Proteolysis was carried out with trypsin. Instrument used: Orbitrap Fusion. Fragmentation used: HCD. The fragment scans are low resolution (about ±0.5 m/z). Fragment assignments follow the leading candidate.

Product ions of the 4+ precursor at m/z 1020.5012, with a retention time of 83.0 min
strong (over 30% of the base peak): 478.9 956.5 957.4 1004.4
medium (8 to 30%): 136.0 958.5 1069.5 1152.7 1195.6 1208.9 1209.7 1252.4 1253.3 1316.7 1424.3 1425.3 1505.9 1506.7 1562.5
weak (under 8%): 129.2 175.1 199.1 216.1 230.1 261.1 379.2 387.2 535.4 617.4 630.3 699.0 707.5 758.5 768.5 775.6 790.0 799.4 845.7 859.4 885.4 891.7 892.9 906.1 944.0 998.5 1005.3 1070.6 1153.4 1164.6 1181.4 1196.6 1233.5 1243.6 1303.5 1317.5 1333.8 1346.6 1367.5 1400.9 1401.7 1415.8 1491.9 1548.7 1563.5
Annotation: y1 +R 175.1 | y3 +VL 387.2 | y5 +QD 630.3 | y6 +Q 758.5 | y7 +T 859.4 | y8 +P 956.5 | y8++ 478.9 | y9 +I 1069.5 | y9++ 535.4 | y11 +NY 1346.6 | b10 1164.6 | b19++ 1152.7 | b20++ +I 1208.9 | b22++ +SQ 1316.7 | b24++ +TN 1424.3 | b25++ +Y 1505.9 | b25+++ 1004.4 | b26++ +I 1562.5 | b11-H2O 1233.5 | a2 216.1 | immonium Y 136.0 | y8 isotope 957.4 | y9 isotope 1070.6
Ranking:
1. SREYQLNDSASYYLNDLDRISQTNYIPTQQDVLR (confidence 99%)
PTMs: none
Monoisotopic mass: 4077.9668 Da
Precursor mass error: +2.2 ppm
Bonds covered: 13 of 33
Species: Mus musculus